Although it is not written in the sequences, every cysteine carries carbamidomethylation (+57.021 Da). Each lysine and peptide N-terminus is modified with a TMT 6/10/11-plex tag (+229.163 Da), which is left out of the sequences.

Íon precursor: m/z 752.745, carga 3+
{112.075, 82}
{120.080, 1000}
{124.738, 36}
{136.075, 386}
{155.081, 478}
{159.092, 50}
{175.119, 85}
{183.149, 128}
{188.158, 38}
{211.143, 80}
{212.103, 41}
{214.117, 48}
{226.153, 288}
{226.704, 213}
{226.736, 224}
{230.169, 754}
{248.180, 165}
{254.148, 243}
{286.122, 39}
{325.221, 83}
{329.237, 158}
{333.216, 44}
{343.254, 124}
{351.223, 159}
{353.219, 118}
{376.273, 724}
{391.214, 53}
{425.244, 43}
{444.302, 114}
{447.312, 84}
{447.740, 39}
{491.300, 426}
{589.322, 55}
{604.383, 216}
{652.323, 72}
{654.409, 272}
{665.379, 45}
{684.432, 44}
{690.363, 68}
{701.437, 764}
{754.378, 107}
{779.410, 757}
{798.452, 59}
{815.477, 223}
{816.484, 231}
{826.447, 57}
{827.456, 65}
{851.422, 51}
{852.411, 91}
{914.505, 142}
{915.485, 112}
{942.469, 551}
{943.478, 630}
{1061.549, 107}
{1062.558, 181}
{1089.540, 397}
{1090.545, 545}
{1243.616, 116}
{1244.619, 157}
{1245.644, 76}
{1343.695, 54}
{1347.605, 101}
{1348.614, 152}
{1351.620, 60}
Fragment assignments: 120.080 = immonium F | 701.437 = y4 | 779.410 = b5 | 230.169 = tag ion | 376.273 = y1 | 943.478 = b6 M+1 | 942.469 = b6 | 155.081 = internal-PG | 491.300 = y2 | 1089.540 = b7 | 136.075 = immonium Y | 254.148 = internal-PGV | 816.484 = y5 M+1 | 815.477 = y5 | 604.383 = y3 | 351.223 = y4^2 | 1244.619 = b9 M+1 | 183.149 = internal-PL-28 | 343.254 = b1 | 353.219 = internal-PGVV | 1243.616 = b9 | 444.302 = b2 | 1061.549 = a7 | 211.143 = internal-PL | 798.452 = y5-17 | 214.117 = internal-VN | 212.103 = internal-NP
Candidate peptides:
1) LTYGDYFPGVVNPLDK	near certain
Modified residues: only the fixed ones
Monoisotopic mass: 2255.2244 Da
Bond coverage: 11 of 15
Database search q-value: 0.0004
Precursor neutral mass: 2255.213 Da
Order not shown by the fragments: Y3-D5, P8-G9

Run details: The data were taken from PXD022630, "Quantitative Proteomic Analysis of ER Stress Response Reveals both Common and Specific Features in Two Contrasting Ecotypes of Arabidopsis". Sample organism: Arabidopsis thaliana. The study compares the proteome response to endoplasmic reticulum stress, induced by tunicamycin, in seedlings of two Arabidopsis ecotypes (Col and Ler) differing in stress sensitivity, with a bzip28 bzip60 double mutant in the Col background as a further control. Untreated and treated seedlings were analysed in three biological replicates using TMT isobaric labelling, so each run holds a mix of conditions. Recorded for this sample: material: whole seedlings. The proteins underwent trypsin digestion. Fragment spectra were generated by HCD and measured on Q Exactive.